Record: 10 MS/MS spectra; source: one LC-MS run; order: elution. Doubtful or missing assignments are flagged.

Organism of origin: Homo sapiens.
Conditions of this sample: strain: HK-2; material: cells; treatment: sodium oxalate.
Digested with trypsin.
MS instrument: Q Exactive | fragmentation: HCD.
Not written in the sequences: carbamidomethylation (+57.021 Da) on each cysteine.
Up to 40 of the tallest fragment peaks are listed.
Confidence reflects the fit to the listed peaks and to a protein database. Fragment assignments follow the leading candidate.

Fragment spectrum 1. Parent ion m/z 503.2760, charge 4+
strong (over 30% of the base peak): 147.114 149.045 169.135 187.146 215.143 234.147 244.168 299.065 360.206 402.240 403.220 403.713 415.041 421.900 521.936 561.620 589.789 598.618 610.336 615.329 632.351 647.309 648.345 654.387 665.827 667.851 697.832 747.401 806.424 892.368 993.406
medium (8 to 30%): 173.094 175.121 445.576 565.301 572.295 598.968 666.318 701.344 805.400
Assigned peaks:
147.11  y1 +K
421.90  y12^3
632.35  y17^3
610.34  b5
747.40  b6 +H
Peptide: DQRPLHPVANPHAEISTK
P(correct): 55%
Other contenders: -

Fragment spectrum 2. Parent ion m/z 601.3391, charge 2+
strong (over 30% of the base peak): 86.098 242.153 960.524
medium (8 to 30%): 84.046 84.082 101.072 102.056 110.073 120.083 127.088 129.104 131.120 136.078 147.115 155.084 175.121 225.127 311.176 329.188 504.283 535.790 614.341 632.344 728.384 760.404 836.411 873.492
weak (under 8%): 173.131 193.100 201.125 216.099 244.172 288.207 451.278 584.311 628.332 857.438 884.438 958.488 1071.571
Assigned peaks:
175.12  y1 +R
504.28  y4 +SIE
632.34  y5 +Q
760.40  y6 +Q
873.49  y7 +I
960.52  y8 +S
242.15  b2 +IQ
329.19  b3 +S
535.79  y9-18^2
225.13  b2-17
311.18  b3-18
173.13  int(SI-28)
201.13  int(SI)
216.10  int(QS)
84.05  imm. E-18
86.10  imm. L/I
101.07  imm. Q
102.06  imm. E
Peptide: IQSIQQSIER
P(correct): 99%
Other contenders: -
Modifications: none | Cleavages seen: 6 of 9 | Protein match: NHP2-like protein 1 (SNU13, P55769) | Location: 116-125 | Specificity: one end was not made by the enzyme | Residues the ladder does not order: I1-Q2, S7-E9

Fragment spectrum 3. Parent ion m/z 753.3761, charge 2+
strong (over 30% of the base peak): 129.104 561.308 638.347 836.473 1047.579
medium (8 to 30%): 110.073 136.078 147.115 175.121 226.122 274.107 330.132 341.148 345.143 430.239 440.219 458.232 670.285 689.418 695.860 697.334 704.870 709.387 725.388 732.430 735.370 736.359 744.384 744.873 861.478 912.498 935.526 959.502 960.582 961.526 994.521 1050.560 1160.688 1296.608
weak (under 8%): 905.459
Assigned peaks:
175.12  y1 +R
561.31  y5
836.47  y7 +FK
1050.56  y9 +DV
638.35  y11^2 +PQ
695.86  y12^2 +D
670.29  b6
341.15  int(DPQ)
440.22  int(PQDV)
Peptide: DDPQDVFKPTTSR
P(correct): 99%
Other contenders: -
Modifications: none | Cleavages seen: 6 of 12 | Protein match: SUN domain-containing protein 1 (SUN1, O94901) | Location: 333-345 | Specificity: one end was not made by the enzyme | Residues the ladder does not order: P3-Q4, D5-V6, F7-K8, P9-S12

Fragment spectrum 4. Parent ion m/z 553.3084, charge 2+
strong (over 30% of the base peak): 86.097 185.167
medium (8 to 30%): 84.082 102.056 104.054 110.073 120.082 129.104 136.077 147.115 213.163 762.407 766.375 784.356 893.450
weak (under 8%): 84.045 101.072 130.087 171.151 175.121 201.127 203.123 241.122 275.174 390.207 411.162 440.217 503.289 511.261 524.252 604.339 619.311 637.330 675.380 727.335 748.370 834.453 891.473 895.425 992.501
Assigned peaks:
147.12  y1 +K
275.17  y3 +AG
390.21  y4 +D
503.29  y5 +L
604.34  y6 +T
675.38  y7 +A
762.41  y8 +S
893.45  y9 +M
213.16  b2 +IV
129.10  y1-18
130.09  y1-17
185.17  a2
84.08  imm. K-17
86.10  imm. L/I
104.05  imm. M
Peptide: IVMSATLDAGK
P(correct): 99%
Other contenders: -
Modifications: none | Cleavages seen: 8 of 10 | Protein match: ATP-dependent RNA helicase DHX15 (DHX15, O43143) | Location: 289-299 | Specificity: one end was not made by the enzyme | Residues the ladder does not order: I1-V2, A9-G10

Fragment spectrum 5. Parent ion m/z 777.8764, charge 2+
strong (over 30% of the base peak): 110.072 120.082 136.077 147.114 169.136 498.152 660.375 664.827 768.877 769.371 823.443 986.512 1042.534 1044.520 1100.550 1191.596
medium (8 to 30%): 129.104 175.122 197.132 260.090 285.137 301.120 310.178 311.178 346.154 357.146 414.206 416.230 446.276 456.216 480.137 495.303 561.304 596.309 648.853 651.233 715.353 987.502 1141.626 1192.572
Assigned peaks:
147.11  y1 +K
310.18  y2 +Y
715.35  y6
1044.52  y9 +TLD
1191.60  y10 +F
664.83  y11^2 +H
129.10  y1-18
346.15  b3-18
768.88  precursor-18^2
769.37  precursor-17^2
110.07  imm. H
120.08  imm. F
136.08  imm. Y
Peptide: EPHFTLDGNSFYK
P(correct): 90%
Other contenders: -
Modifications: none | Cleavages seen: 6 of 12 | Protein match: Dipeptidyl peptidase 4 (DPP4, P27487) | Location: 361-373 | Specificity: one end was not made by the enzyme | Residues the ladder does not order: E1-P2, T5-D7, G8-F11

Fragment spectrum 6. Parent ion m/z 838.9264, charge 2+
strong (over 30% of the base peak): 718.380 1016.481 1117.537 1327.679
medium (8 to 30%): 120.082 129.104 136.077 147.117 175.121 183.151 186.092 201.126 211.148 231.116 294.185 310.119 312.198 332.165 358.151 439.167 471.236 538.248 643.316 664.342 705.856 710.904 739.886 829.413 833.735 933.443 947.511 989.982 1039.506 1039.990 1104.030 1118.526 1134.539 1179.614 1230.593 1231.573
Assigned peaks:
147.12  y1 +K
1016.48  y9
1117.54  y10 +T
1327.68  y12 +PL
664.34  y12^2
129.10  y1-18
705.86  y13-18^2
231.12  b2-18
332.17  b3-18
294.19  int(TPL-18)
312.20  int(TPL)
120.08  imm. F
136.08  imm. Y
Peptide: FTTPLTPSQYYSGSK
P(correct): 90%
Other contenders: -
Modifications: none | Cleavages seen: 4 of 14 | Protein match: Centromere protein F (CENPF, P49454) | Location: 149-163 | Specificity: one end was not made by the enzyme | Residues the ladder does not order: F1-T3, P4-L5, P7-S14

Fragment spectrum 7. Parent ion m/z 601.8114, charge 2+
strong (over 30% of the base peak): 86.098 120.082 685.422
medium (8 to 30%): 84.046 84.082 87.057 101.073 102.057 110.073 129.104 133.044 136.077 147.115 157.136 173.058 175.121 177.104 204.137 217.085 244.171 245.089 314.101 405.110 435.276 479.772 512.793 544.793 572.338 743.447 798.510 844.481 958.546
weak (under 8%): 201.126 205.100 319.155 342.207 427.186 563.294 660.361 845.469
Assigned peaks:
175.12  y1 +R
435.28  y3 +FL
572.34  y4 +H
685.42  y5 +L
798.51  y6 +I
958.55  y7 +C
479.77  y7^2
405.11  b3 +DEC
217.09  a2
84.05  imm. E-18
86.10  imm. L/I
102.06  imm. E
110.07  imm. H
120.08  imm. F
133.04  imm. C(cam)
Peptide: DECILHFLR
P(correct): 99%
Other contenders: -
Modifications: only the fixed ones | Cleavages seen: 6 of 8 | Specificity: one end was not made by the enzyme | Residues the ladder does not order: D1-E2, F7-L8

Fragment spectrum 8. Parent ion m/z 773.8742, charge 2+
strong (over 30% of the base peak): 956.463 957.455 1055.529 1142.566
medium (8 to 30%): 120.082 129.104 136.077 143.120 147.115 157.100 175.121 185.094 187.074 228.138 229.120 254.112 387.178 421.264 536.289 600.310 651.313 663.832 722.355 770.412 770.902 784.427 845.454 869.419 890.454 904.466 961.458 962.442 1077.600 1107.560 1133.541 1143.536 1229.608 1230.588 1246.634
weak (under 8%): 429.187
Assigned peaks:
175.12  y1 +R
421.26  y3 +FV
536.29  y4 +D
651.31  y5 +D
722.36  y6 +A
869.42  y7 +F
956.46  y8 +S
1055.53  y9 +V
1142.57  y10 +S
1229.61  y11 +S
663.83  y12^2 +P
387.18  b4-18
157.10  int(PS-28)
185.09  int(PS)
187.07  int(AD)
120.08  imm. F
136.08  imm. Y
Peptide: YGPSSVSFADDFVR
P(correct): 99%
Other contenders: -
Modifications: none | Cleavages seen: 11 of 13 | Protein match: Serpin H1 (SERPINH1, P50454) | Location: 135-148 | Specificity: one end was not made by the enzyme | Residues the ladder does not order: Y1-G2, F12-V13

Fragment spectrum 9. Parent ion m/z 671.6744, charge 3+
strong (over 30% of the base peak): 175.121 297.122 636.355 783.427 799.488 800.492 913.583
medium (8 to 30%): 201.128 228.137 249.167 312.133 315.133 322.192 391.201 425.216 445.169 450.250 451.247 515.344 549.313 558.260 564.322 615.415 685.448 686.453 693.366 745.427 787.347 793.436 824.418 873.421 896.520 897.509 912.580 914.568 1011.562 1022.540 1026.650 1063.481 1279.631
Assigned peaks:
175.12  y1 +R
322.19  y2 +F
564.32  y4 +LE
693.37  y5 +E
873.42  y15^2
Peptide: LGPPAAHSLSEEMELEFR
P(correct): 90%
Other contenders: -
Modifications: none | Cleavages seen: 5 of 17 | Protein match: Prolyl 3-hydroxylase 1 (P3H1, Q32P28) | Location: 124-141 | Specificity: one end was not made by the enzyme | Residues the ladder does not order: L1-P3, P4-M13, L15-E16

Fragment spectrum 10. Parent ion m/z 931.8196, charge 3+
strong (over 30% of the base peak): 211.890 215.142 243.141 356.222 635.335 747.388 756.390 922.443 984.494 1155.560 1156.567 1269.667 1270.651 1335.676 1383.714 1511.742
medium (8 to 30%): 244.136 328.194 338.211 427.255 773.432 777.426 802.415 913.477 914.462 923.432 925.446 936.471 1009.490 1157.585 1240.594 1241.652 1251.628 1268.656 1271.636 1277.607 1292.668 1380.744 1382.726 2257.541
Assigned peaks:
1156.57  y10
1269.67  y11 +L
635.34  y11^2
1382.73  y12 +L
984.49  y18^2
922.44  b10
1251.63  y11-18
925.45  precursor-18^3
Peptide: GSDPSAPGRPGWTGSLLGDREEAARPR at M+1
P(correct): 60%
Other contenders: HAAEVARDNLAEELEGVAGRCQQLR at M+1 (10%)